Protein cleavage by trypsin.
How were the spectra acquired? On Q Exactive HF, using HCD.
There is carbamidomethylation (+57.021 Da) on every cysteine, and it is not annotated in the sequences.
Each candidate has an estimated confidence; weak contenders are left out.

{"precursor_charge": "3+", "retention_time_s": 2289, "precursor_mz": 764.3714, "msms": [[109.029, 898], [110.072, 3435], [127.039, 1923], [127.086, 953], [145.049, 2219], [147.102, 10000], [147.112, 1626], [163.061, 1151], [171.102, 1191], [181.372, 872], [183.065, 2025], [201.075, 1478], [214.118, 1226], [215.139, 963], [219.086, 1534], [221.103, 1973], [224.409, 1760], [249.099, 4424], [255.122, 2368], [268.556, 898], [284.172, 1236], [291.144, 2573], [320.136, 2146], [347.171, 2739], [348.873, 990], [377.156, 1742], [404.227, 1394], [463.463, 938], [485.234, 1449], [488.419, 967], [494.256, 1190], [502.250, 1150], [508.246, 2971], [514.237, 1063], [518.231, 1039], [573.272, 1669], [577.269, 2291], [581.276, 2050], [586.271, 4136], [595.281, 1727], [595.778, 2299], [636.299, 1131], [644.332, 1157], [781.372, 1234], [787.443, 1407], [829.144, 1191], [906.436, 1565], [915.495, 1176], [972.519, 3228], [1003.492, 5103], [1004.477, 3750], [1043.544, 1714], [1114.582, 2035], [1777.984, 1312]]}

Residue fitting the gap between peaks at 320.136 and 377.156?
Difference 57.020, in line with glycine (G) (residue mass 57.021).

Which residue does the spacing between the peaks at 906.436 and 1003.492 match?
The gap comes to 97.056. The residue that fits is proline (P), residue mass 97.053.

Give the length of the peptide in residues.
A total of 22 residues.

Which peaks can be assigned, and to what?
[(147.112, "y1"), (284.172, "y2"), (644.332, "y6"), (906.436, "y8"), (1003.492, "y9"), (502.250, "y9^2+"), (249.099, "b2"), (320.136, "b3"), (377.156, "b4"), (573.272, "b6"), (781.372, "b8"), (508.246, "b10^2+"), (595.281, "b12^2+"), (1004.477, "b20^2+"), (586.271, "b12-18^2+"), (636.299, "b13-17^2+"), (221.103, "a2"), (110.072, "Imm-H"), (595.778, "b12^2+ M+1")]

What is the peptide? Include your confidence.
(-17.03)-QHAGPVHAPHSSVPFDGTTTHK
Est. probability: 99%
Other candidates: none

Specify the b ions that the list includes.
b2, b3, b4, b6, b8, b10, b12 and b20.

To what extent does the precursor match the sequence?
The calculated m/z equals 764.3699; accordingly, the error equals +1.9 ppm.